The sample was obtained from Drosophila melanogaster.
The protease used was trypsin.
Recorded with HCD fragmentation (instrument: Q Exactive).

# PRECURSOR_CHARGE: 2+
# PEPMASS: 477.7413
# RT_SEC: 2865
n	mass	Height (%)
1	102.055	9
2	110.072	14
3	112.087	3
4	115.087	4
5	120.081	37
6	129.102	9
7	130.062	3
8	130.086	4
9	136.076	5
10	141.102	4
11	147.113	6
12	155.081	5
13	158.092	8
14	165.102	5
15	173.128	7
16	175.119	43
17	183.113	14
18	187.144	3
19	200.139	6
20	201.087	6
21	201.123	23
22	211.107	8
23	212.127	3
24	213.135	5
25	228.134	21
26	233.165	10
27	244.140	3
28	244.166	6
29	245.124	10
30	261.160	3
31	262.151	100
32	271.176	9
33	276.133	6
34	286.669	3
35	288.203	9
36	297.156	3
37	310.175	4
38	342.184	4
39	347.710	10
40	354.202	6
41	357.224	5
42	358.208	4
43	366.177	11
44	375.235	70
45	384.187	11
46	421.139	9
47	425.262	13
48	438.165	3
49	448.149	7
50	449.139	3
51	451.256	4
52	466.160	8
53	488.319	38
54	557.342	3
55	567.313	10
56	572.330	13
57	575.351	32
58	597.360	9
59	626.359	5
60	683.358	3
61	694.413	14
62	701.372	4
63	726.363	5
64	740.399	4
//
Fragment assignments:
102.055  immonium E
110.072  immonium H
112.087  immonium R-NH3
120.081  immonium F
155.081  a_2
158.092  y_1-NH3
175.119  y_1
271.176  y_2-NH3
286.669  y_4++
288.203  y_2
342.184  y_5-H2O++
425.262  y_3
572.330  y_4
683.358  y_5-H2O
701.372  y_5
Sequence: (-17.03)-QAAEFHLR, probability 0.99
PTMs: cyclisation to pyroglutamate on the N-terminus
Monoisotopic mass: 953.4719 Da
Mass error: -4.0 ppm
Share of listed intensity explained: 24%
Cleavages seen: 5 of 7
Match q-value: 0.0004
Species: Drosophila melanogaster
Neutral mass: 953.468 Da
Stretches of unproven order: Q1-A3